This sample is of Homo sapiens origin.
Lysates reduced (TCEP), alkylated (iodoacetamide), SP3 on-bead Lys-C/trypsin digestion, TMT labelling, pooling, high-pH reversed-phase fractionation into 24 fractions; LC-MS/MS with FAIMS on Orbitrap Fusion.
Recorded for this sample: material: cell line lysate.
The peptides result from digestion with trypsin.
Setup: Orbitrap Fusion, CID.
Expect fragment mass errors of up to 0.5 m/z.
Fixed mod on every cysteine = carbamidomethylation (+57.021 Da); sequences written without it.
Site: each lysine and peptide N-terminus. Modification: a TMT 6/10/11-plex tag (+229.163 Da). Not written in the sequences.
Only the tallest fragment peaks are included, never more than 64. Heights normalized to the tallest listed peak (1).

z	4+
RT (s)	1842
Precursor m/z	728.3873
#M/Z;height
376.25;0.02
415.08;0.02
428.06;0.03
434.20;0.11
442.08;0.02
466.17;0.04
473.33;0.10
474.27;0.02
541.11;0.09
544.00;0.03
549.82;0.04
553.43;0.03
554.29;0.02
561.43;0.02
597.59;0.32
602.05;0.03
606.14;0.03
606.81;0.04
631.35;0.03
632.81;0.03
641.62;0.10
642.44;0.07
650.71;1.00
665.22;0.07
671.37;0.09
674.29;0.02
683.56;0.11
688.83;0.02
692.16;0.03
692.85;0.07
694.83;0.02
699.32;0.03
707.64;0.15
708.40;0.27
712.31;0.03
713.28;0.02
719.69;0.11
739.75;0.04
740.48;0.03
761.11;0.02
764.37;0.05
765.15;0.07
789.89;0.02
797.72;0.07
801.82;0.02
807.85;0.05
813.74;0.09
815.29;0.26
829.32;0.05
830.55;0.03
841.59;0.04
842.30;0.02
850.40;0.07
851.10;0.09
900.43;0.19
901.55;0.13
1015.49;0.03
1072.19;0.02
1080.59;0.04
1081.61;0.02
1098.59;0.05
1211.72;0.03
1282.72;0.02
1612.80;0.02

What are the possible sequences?
YCFEAPTLATLDPPHTVHSAPK
Certainty: 0.99
Lower-ranked matches: none close

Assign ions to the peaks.
376.25 = y1; 434.20 = y6++; 473.33 = y2; 474.27 = y2 isotope; 597.59 = b8-H2O++; 602.05 = y9++; 631.35 = y4; 650.71 = y10++; 671.37 = y17+++; 707.64 = y11++; 764.37 = y12++; 813.74 = b20+++; 815.29 = y13++; 829.32 = b4; 841.59 = y14-H2O++; 900.43 = b5; 901.55 = b5 isotope; 1080.59 = b7-H2O; 1081.61 = b7-H2O isotope; 1098.59 = b7; 1211.72 = b8

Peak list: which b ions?
b4, b5, b7, b8 and b20.

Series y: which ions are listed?
y1, y2, y4, y6, y9, y10, y11, y12, y13 and y17.

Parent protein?
DNA repair and recombination protein RAD54B (RAD54B, Q9Y620), residues 86 to 107.

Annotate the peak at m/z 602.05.
Assignment for m/z 602.05: y9++, i.e. the last 9 residues (PHTVHSAPK), charge 2+.